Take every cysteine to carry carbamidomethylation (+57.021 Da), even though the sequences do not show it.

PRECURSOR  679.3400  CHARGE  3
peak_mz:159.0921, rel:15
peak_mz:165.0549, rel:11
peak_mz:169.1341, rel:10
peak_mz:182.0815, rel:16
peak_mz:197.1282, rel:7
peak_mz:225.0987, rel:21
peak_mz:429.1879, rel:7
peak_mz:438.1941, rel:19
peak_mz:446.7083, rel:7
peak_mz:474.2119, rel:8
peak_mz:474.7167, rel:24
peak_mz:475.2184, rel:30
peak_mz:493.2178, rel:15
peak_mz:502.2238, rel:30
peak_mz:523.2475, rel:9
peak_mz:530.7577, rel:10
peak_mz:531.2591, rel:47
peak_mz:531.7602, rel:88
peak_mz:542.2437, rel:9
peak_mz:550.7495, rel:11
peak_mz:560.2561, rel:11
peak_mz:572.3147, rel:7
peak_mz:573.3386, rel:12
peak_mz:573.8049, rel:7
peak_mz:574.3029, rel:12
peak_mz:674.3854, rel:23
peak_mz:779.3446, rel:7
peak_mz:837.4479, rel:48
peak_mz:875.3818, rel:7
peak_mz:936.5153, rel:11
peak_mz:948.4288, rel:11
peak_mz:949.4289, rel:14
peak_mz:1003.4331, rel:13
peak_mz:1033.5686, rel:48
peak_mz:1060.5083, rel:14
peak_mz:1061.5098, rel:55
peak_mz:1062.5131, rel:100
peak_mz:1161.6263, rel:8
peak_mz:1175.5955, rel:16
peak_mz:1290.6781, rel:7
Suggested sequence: HSPTHWEQPVYTTLSRP 0.99
Modifications: none | Elemental formula: C92H134N26O27 | Calculated mass: 2034.9912 Da | Measured neutral mass: 2034.998 Da | Stretches of unproven order: H1-S2, P3-H5, T13-P17
Peaks accounted for:
| m/z | ion |
|---|---|
| 159.0921 | imm W |
| 225.0987 | b2 |
| 429.1879 | b7-H2O 2+ |
| 438.1941 | b7 2+ |
| 493.2178 | b8-H2O 2+ |
| 502.2238 | b8 2+ |
| 542.2437 | b5-H2O |
| 550.7495 | b9 2+ |
| 560.2561 | b5 |
| 572.3147 | y10-H2O 2+ |
| 573.3386 | y5 |
| 674.3854 | y6 |
| 779.3446 | PTHWEQ internal |
| 837.4479 | y7 |
| 875.3818 | b7 |
| 936.5153 | y8 |
| 1003.4331 | b8 |
| 1033.5686 | y9 |
| 1161.6263 | y10 |
| 1290.6781 | y11 |

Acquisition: Sample origin: Homo sapiens. Sample conditions: material: glioblastoma cell line cells. The data were collected using HCD fragmentation.